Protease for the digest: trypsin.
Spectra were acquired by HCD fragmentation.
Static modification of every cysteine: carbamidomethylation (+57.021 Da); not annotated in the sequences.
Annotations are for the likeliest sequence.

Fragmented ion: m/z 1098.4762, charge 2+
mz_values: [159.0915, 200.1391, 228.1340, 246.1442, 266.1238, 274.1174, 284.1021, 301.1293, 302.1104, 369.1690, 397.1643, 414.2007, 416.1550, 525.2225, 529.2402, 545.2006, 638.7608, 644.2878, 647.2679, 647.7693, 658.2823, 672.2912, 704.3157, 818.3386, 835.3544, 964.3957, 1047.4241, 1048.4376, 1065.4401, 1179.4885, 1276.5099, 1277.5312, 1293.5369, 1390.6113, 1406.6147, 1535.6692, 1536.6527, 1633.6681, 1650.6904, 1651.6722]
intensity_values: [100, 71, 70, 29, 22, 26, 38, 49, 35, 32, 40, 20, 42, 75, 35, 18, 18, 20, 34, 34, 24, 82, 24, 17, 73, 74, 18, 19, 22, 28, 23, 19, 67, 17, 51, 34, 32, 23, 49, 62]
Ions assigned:
y2: 246.1442
b4: 397.1643
b5: 525.2225
b6: 672.2912
b7: 835.3544
b8: 964.3957
b9: 1065.4401
b10: 1179.4885
b11: 1293.5369
b11(2+): 647.2679
b12: 1406.6147
b13: 1535.6692
b14: 1650.6904
y2-H2O: 228.1340
y4-NH3: 529.2402
b9-H2O: 1047.4241
b11-NH3: 1276.5099
b11-NH3(2+): 638.7608
b14-NH3: 1633.6681
a4: 369.1690
int(HQ): 266.1238
int(DW-CO): 274.1174
int(WN): 301.1293
int(DW): 302.1104
int(DWN): 416.1550
int(EDWN): 545.2006
W immonium: 159.0915
b11(2+) M+1: 647.7693
Assignment: MAGHQFYETNNIEDWNLN (prob. 99%)
Chemical formula: C96H134N26O32S | Calculated mass: 2194.9378 Da | Error: +0.0 ppm | Matched intensity: 77% | Bonds covered: 12 of 17 | Precursor neutral mass: 2194.938 Da | Order not shown by the fragments: M1-H4, W15-N16, L17-N18